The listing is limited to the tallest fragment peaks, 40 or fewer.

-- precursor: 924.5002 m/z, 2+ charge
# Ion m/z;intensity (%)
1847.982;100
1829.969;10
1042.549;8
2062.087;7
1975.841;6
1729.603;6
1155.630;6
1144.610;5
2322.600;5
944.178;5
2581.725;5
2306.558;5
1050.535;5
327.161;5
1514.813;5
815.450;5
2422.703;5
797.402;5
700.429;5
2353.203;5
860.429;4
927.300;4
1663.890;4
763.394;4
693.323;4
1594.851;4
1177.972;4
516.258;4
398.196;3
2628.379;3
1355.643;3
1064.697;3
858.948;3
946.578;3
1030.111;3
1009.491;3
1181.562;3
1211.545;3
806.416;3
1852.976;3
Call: (ac)-AAAAAASHLNLDALREVL, probability 0.90
Modifications: acetylation on the N-terminus | Formula: C80H134N24O26 | Calculated mass: 1846.9901 Da | Matched intensity: 47% | Cleavages seen: 8 of 17 | From protein: E3 ubiquitin-protein ligase TRIM32 (Trim32, Q8CH72) | Position in protein: 2-19 | Protein's organism: Mus musculus | Neutral mass: 1846.986 Da | Stretches of unproven order: A1-A2, A6-H8, N10-L11, A13-V17
Fragment ions:
mz,ion
327.16,b4
398.20,b5
693.32,b8
700.43,y6
806.42,b9
815.45,y7
858.95,b17++
1663.89,y16
1847.98,parent

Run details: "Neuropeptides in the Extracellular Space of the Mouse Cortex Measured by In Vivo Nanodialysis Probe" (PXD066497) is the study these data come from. Sample organism: Mus musculus. Proteolytic digestion was not part of the sample preparation. Instrument of acquisition: timsTOF Pro.